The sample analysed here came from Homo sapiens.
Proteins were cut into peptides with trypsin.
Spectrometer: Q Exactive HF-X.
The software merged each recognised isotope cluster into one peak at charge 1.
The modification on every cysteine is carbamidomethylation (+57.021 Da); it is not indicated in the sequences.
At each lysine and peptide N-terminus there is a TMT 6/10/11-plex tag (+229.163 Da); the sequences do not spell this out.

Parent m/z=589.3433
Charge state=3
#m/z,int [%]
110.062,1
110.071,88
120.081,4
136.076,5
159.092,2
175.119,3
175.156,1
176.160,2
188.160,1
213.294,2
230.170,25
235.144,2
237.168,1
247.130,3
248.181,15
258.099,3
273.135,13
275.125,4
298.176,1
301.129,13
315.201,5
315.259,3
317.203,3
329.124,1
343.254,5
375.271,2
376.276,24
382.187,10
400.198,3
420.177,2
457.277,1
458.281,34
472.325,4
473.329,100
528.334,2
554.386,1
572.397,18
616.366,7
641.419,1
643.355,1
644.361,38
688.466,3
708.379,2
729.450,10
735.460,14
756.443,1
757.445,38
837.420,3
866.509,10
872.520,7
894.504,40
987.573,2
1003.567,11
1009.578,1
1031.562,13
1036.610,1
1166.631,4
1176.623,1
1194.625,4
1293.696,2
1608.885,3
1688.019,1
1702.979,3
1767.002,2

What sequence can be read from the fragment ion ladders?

With m/z 589.3433 and charge 3+, the precursor has a neutral mass of 1765.008 Da.

y ladder from the C-terminus, baseline water + proton = 19.018:
y1 376.276: +357.258 = K(+229.16)
y2 473.329: +97.053 = P
y3 572.397: +99.068 = V
y4 735.460: +163.063 = Y
y5 872.520: +137.060 = H
y6 1009.578: +137.058 = H
Remaining mass between the last y ion and MH+: 756.44 = a stretch that the mass alone does not identify

b ions in order from the N-terminus, measured from a proton (1.007):
b1 343.254: +342.247 = L/I with the terminal +229.16
b2 458.281: +115.027 = D
b3 644.361: +186.080 = W
b4 757.445: +113.084 = L/I
b5 894.504: +137.059 = H
b6 1031.562: +137.058 = H
b7 1194.625: +163.063 = Y
b8 1293.696: +99.071 = V
The whole peptide (MH+ - H2O) lies 454.31 above the last b ion, matching possibly K(+229.16) + P

The peptide comes out as LDWIHHYVPK, calculated mass 1765.008 Da. The mass differences alone cannot distinguish L from I.

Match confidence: 0.99
Peak identities:
  110.071 immonium H
  136.076 immonium Y
  159.092 immonium W
  230.170 tag ion
  237.168 y2++
  247.130 internal HH-CO
  273.135 internal HY-CO
  275.125 internal HH
  301.129 internal HY
  315.259 a1+
  343.254 b1+
  376.276 y1+
  400.198 internal HYV
  458.281 b2+
  473.329 y2+
  554.386 y3-H2O+
  572.397 y3+
  616.366 a3+
  644.361 b3+
  729.450 a4+
  735.460 y4+
  757.445 b4+
  866.509 a5+
  872.520 y5+
  894.504 b5+
  1003.567 a6+
  1009.578 y6+
  1031.562 b6+
  1166.631 a7+
  1176.623 b7-H2O+
  1194.625 b7+
  1293.696 b8+